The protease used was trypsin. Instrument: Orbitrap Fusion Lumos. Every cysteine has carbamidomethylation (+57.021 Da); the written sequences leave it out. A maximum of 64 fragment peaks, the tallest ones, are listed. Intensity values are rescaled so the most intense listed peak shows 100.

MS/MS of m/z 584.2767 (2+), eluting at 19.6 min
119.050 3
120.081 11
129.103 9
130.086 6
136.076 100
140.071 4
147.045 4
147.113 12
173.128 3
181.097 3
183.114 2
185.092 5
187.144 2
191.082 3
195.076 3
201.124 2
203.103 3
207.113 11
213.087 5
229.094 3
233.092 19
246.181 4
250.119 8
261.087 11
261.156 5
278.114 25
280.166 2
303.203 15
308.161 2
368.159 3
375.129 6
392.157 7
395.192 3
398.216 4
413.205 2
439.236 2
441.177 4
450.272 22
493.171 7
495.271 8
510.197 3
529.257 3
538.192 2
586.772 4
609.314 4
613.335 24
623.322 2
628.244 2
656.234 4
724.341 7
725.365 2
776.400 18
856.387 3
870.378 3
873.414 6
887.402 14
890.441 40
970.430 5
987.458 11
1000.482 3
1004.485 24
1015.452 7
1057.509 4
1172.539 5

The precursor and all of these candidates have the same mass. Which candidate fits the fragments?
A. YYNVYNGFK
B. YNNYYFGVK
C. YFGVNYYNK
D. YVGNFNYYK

B, i.e. YNNYYFGVK.

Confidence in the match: 0.99
Ion assignments:
y(1)	147.113
y(2)	246.181
y(3)	303.203
y(4)	450.272
y(5)	613.335
y(6)	776.400
y(7)	890.441
y(8)	1004.485
b(2)	278.114
b(3)	392.157
y(1)-H2O	129.103
y(1)-NH3	130.086
y(7)-NH3	873.414
y(8)-NH3	987.458
b(2)-NH3	261.087
b(3)-NH3	375.129
b(4)-NH3	538.192
a(2)	250.119
internal-NN	229.094
internal-YFG	368.159
internal-NYY	441.177
imm(F)	120.081
imm(Y)	136.076